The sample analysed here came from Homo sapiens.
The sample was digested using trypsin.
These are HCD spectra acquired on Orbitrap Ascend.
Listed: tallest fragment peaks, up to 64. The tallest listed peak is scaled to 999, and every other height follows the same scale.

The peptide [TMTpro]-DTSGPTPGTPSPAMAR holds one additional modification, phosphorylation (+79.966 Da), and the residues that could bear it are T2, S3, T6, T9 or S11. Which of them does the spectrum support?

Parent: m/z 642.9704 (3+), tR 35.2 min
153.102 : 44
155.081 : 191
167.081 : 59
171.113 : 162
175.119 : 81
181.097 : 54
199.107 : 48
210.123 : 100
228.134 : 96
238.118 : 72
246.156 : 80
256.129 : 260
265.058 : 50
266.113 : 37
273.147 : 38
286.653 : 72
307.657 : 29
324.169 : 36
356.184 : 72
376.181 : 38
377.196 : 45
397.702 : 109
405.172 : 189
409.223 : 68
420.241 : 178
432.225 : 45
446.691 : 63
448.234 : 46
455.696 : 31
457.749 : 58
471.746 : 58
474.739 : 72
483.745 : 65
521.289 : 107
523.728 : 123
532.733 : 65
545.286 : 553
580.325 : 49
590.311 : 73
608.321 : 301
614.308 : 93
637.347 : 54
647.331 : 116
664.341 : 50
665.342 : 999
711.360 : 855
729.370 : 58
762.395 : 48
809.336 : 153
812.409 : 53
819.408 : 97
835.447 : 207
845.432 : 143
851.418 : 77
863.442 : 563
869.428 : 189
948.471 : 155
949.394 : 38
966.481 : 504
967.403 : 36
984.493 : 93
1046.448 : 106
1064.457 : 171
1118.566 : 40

The assignment to S11 agrees with y7(2+) at 405.172, y7 at 809.336 and b9 at 1118.566, while the assignment to T9 does not. Take y7(2+) at 405.172, b6 at 863.442 and y10 at 1064.457: this evidence fits S11 and not T6. When tested against b3 at 608.321, b4 at 665.342 and b6 at 863.442, the placement at S11 holds and the placement at S3 does not. The peptide is [TMTpro]-DTSGPTPGTPS[Phospho]PAMAR, with the modification on S11.

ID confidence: very strong, 99%
Peak assignments:
665.34 b4
711.36 y7-98
863.44 b6
545.29 y5
966.48 y10-98
608.32 b3
256.13 internal GPT
835.45 a6
155.08 internal GP
405.17 y7(2+)
869.43 y9-98
420.24 b1
1064.46 y10
171.11 internal PT-28
809.34 y7
845.43 b6-18
523.73 y10-18(2+)
647.33 b4-18
521.29 b2
1046.45 y10-18
614.31 y6-98
175.12 y1
246.16 y2
590.31 b3-18
356.18 y7-98(2+)
238.12 internal GPT-18
483.75 y10-98(2+)
532.73 y10(2+)
446.69 y8-18(2+)
637.35 a4
181.10 internal PT-18
812.41 y8-98
265.06 internal PS[Phospho]
580.33 a3
199.11 internal PT
762.40 b5
448.23 y4
377.20 y3
1118.57 b9
949.39 y9-18
273.15 y5(2+)
967.40 y9
455.70 y8(2+)
307.66 y6-98(2+)